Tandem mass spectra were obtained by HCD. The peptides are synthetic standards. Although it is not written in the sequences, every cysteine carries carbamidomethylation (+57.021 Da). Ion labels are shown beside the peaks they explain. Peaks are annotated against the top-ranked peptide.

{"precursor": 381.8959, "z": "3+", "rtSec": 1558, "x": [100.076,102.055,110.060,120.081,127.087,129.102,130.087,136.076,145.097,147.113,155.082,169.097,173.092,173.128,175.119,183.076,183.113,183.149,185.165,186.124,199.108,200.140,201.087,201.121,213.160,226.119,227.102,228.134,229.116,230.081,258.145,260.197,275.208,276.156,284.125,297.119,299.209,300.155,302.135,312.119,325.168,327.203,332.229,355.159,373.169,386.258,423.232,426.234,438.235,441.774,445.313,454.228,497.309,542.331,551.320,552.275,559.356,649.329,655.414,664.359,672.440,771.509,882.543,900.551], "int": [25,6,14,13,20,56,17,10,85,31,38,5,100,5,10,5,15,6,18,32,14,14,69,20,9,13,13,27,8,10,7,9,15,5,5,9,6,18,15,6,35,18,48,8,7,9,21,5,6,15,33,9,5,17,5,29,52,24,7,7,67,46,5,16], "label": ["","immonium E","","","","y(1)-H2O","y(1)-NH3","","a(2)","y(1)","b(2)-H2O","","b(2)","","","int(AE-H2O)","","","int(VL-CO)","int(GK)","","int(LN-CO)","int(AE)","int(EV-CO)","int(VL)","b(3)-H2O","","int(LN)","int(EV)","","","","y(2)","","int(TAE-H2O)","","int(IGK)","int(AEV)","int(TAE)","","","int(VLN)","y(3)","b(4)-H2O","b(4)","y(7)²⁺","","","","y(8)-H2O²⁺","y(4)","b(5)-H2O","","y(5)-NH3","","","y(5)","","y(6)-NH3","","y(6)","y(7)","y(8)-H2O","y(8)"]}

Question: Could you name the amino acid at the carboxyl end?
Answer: Residue: lysine (K).

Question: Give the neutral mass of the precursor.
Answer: M = (m/z − 1.00728) × 3 = 1142.666 Da.

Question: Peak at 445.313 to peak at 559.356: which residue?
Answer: The residue matching the gap of 114.043 is asparagine (N), residue mass 114.043.

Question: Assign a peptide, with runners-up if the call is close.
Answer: {"ATAEVLNIGKK": "confident"}

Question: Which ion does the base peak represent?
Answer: The identity of the m/z 173.092 peak is b(2): the first 2 residues (AT), charge 1+.